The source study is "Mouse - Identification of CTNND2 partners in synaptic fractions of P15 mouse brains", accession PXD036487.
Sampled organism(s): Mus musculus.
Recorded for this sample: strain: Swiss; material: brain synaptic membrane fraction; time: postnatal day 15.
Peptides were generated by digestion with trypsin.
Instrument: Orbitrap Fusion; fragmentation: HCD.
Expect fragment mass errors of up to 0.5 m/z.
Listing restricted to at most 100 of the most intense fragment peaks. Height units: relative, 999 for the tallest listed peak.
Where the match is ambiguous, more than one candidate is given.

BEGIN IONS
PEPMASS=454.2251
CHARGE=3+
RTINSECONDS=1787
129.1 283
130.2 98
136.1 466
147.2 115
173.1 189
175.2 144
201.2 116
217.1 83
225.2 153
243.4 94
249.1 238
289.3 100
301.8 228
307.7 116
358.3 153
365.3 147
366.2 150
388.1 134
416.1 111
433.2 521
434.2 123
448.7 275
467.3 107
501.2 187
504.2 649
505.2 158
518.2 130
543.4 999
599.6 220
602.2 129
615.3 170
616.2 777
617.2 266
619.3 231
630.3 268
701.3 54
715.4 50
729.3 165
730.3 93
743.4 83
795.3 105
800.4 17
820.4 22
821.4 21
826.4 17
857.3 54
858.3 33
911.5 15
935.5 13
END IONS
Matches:
* HSYIDLQAGSGGR (99%)
Monoisotopic mass: 1359.6531 Da | Error: +0.3 ppm | Matched intensity: 51% | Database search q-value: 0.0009 | Taxon: Mus musculus | Precursor neutral mass: 1359.653 Da | Residues whose order the peaks leave open: H1-S2, G9-S10
Assigned peaks: 175.2 [y1], 289.3 [y3], 433.2 [y5], 217.1 [y5²⁺], 504.2 [y6], 225.2 [b2], 388.1 [b3], 501.2 [b4], 616.2 [b5], 729.3 [b6], 365.3 [b6²⁺], 857.3 [b7], 615.3 [y7-NH3], 307.7 [y7-H2O²⁺], 701.3 [a6], 136.1 [Imm-Y], 434.2 [y5+i], 505.2 [y6+i], 617.2 [b5+i], 730.3 [b6+i], 858.3 [b7+i]